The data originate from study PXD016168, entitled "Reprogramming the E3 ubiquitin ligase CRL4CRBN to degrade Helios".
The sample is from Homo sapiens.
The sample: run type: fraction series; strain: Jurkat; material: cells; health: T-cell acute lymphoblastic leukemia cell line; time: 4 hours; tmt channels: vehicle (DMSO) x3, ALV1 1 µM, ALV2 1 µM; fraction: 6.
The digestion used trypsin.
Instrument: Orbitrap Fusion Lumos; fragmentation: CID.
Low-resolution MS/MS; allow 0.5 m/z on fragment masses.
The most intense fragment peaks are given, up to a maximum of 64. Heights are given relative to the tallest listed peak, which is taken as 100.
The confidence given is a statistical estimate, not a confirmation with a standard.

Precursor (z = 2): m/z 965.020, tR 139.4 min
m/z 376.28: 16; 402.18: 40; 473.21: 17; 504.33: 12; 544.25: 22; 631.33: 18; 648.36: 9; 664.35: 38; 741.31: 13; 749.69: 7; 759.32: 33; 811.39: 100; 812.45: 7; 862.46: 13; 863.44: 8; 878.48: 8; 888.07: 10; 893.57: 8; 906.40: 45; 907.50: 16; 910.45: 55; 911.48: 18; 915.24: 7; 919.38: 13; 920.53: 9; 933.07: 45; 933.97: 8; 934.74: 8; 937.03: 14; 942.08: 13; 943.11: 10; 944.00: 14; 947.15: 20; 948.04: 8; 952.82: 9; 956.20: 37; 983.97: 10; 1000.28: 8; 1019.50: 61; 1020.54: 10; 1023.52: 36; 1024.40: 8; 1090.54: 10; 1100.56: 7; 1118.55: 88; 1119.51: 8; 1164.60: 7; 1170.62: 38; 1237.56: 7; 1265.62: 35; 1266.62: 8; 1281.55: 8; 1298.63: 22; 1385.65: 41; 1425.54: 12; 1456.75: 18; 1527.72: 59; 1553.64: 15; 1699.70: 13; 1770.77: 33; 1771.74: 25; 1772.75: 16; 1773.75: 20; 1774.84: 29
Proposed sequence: (+229.16)-GDAASQFLVFC(+57.02)QK(+229.16)
Confidence: secure, 99%
PTMs: a TMT 6/10/11-plex tag on the N-terminus, carbamidomethylation on C11 and a TMT 6/10/11-plex tag on K13; Chemical formula: C81[13C]8H139N19[15N]2O24S; Intensity explained: 71%; Cleavages seen: 11 of 12; Protein: Histone-lysine N-methyltransferase NSD2 (NSD2, O96028); Organism: Homo sapiens
Fragment assignments:
m/z 376.28: 16 <y1>; 402.18: 40 <b2>; 473.21: 17 <b3>; 504.33: 12 <y2>; 544.25: 22 <b4>; 631.33: 18 <b5>; 648.36: 9 <?>; 664.35: 38 <y3>; 741.31: 13 <b6-H2O>; 749.69: 7 <?>; 759.32: 33 <b6>; 811.39: 100 <y4>; 812.45: 7 <y4 iso1>; 862.46: 13 <?>; 863.44: 8 <?>; 878.48: 8 <?>; 888.07: 10 <?>; 893.57: 8 <y5-NH3>; 906.40: 45 <b7>; 907.50: 16 <b7 iso1>; 910.45: 55 <y5>; 911.48: 18 <y5 iso1>; 915.24: 7 <?>; 919.38: 13 <?>; 920.53: 9 <?>; 933.07: 45 <?>; 933.97: 8 <?>; 934.74: 8 <?>; 937.03: 14 <?>; 942.08: 13 <?>; 943.11: 10 <?>; 944.00: 14 <?>; 947.15: 20 <?>; 948.04: 8 <?>; 952.82: 9 <?>; 956.20: 37 <precursor-H2O(2+)>; 983.97: 10 <?>; 1000.28: 8 <?>; 1019.50: 61 <b8>; 1020.54: 10 <b8 iso1>; 1023.52: 36 <y6>; 1024.40: 8 <y6 iso1>; 1090.54: 10 <a9>; 1100.56: 7 <b9-H2O>; 1118.55: 88 <b9>; 1119.51: 8 <b9 iso1>; 1164.60: 7 <?>; 1170.62: 38 <y7>; 1237.56: 7 <a10>; 1265.62: 35 <b10>; 1266.62: 8 <b10 iso1>; 1281.55: 8 <y8-NH3>; 1298.63: 22 <y8>; 1385.65: 41 <y9>; 1425.54: 12 <b11>; 1456.75: 18 <y10>; 1527.72: 59 <y11>; 1553.64: 15 <b12>; 1699.70: 13 <?>; 1770.77: 33 <?>; 1771.74: 25 <?>; 1772.75: 16 <?>; 1773.75: 20 <?>; 1774.84: 29 <?>